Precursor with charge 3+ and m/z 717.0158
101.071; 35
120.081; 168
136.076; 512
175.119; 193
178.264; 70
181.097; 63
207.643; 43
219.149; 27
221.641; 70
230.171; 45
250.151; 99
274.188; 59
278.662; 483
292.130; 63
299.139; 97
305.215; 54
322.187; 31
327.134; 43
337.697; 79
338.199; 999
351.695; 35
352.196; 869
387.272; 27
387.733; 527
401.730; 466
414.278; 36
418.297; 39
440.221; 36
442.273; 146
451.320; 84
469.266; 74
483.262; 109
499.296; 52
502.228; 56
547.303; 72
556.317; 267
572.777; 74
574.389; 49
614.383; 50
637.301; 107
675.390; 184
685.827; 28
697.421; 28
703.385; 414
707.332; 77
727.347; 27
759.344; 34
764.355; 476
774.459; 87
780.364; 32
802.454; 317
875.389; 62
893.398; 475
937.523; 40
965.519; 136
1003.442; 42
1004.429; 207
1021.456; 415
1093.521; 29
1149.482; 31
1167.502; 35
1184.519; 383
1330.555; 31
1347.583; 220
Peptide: [+304.2071]-HGGFVYYQEGC[+57.0215]C[+57.0215]LVR, 0.99
Modified residues: a TMTpro tag on the N-terminus, carbamidomethylation on C11 and carbamidomethylation on C12
Elemental formula: C89[13C]7H142N24[15N]2O26S2
Monoisotopic mass: 2148.0206 Da
Intensity explained: 74%
Backbone bonds with an ion: 14 of 14
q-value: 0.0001
Source protein: Prolyl endopeptidase-like (Prepl, Q8C167)
Residues: 115-129
Taxon: Mus musculus
Residues whose order the peaks leave open: none
Peaks accounted for:
Imm-Q: 101.071
Imm-F: 120.081
Imm-Y: 136.076
y1+: 175.119
b1++: 221.641
b2++: 250.151
y2+: 274.188
b3++: 278.662
internal YQ: 292.130
internal YY-CO: 299.139
whole tag: 305.215
internal YY: 327.134
b4++: 352.196
y3+: 387.272
b5++: 401.730
a1+: 414.278
b1+: 442.273
b6++: 483.262
b2+: 499.296
y8-H2O++: 502.228
y4+: 547.303
b3+: 556.317
a4+: 675.390
b4+: 703.385
y5+: 707.332
y6+: 764.355
a5+: 774.459
b5+: 802.454
y7-H2O+: 875.389
y7+: 893.398
a6+: 937.523
b6+: 965.519
y8-H2O+: 1003.442
y8-NH3+: 1004.429
y8+: 1021.456
y9-NH3+: 1167.502
y9+: 1184.519
y10-NH3+: 1330.555
y10+: 1347.583

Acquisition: Sample source (organism): Mus musculus. Sample details: material: heart. The protease used was trypsin. Setup: Orbitrap Fusion Lumos, HCD.